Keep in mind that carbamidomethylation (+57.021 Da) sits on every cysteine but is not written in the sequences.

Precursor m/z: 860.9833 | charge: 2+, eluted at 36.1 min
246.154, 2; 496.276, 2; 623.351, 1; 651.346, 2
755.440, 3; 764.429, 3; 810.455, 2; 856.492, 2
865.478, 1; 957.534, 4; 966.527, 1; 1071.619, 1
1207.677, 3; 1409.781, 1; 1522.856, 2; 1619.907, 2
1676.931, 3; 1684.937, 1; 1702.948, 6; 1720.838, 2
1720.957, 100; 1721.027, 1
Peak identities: 246.154 y2 +AR | 755.440 y7 | 856.492 y8 +T | 957.534 y9 +T | 1207.677 y11 +HL | 1409.781 y13 +TT | 1522.856 y14 +L | 1619.907 y15 +P | 810.455 y15++ | 651.346 b6 | 764.429 b7 +L | 865.478 b8 +T | 966.527 b9 +T | 496.276 b5-H2O | 623.351 a6 | 1720.957 prec
Proposed peptides:
1. TPLTTHLTTPALIDAR, 99%
Monoisotopic mass: 1719.9519 Da | Mass error: +0.1 ppm | Intensity explained: 90% | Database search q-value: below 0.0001 | Source protein: PiuB-family transmembrane transporter (CCNA_03022, A0A0H3CDQ3) | Position in protein: 316-331 | Protein's organism: Caulobacter vibrioides | Precursor neutral mass: 1719.952 Da | Residues the ladder does not order: P10-D14, A15-R16

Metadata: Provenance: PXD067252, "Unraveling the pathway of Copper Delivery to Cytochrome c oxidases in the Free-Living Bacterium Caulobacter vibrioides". organism=Caulobacter vibrioides NA1000. Recorded for this sample: strain: NA1000; material: whole cells. Proteins were proteolysed with trypsin. Instrument = timsTOF Pro.